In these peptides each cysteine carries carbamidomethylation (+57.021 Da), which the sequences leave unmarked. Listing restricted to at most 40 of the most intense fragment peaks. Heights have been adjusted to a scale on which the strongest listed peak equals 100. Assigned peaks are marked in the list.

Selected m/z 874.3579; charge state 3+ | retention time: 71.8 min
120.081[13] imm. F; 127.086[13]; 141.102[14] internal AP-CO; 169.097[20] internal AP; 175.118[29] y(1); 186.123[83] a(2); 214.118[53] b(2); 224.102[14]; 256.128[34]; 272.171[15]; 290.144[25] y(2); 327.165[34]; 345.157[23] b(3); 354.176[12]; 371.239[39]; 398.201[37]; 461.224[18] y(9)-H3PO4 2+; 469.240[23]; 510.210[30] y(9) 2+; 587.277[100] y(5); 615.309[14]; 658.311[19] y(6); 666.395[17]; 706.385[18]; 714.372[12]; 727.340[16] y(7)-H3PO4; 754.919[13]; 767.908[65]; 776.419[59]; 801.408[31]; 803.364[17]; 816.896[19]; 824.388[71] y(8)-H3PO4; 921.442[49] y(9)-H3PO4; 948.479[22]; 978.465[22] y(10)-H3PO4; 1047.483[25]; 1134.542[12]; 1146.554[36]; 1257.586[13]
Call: NVMS[+79.9663]AFGLTDDQVSGPPS[+79.9663]APAEDR [toss-up]; alternatively NVMSAFGLT[+79.9663]DDQVSGPPS[+79.9663]APAEDR [long shot]; alternatively NVMSAFGLTDDQVS[+79.9663]GPPS[+79.9663]APAEDR [long shot]
The site of the modification is ambiguous.
Precursor neutral mass: 2620.052 Da

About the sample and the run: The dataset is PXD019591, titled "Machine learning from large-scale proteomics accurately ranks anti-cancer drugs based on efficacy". Biological source: Homo sapiens. The sample: material: cancer cell line. Proteins were subjected to digestion with trypsin. Spectrometer: Q Exactive Plus.